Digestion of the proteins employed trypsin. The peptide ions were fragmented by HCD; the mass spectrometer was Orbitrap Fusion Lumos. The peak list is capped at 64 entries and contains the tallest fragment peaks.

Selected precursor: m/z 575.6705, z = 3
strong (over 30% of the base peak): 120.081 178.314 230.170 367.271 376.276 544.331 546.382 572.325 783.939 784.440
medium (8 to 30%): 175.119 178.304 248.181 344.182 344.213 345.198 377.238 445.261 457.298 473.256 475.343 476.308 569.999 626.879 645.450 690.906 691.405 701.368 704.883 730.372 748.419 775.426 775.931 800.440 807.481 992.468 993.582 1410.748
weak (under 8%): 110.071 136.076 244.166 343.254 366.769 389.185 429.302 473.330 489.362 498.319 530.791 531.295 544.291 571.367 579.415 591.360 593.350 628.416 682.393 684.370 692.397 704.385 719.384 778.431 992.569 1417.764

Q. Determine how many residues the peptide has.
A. 8 residues long.

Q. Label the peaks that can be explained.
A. imm F (120.081) | intact tag (230.170) | b1 (345.198) | y2++ (367.271) | y1 (376.276) | a2 (445.261) | b2 (473.256) | y4++ (498.319) | b3 (544.291) | p-NH3+++ (569.999) | y5++ (591.360) | y6++ (626.879) | y7-NH3++ (682.393) | y7++ (690.906) | y7++ isotope (691.405) | b4 (730.372) | b6 (992.468)

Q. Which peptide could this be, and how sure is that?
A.
#1 [+229.1629]-DQAWFDK[+229.1629]K[+229.1629] - 99%

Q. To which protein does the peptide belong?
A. Thioredoxin superfamily protein (At5g14240, Q9LYA5), residues 52 to 59; number of other genes with the same peptide: 1.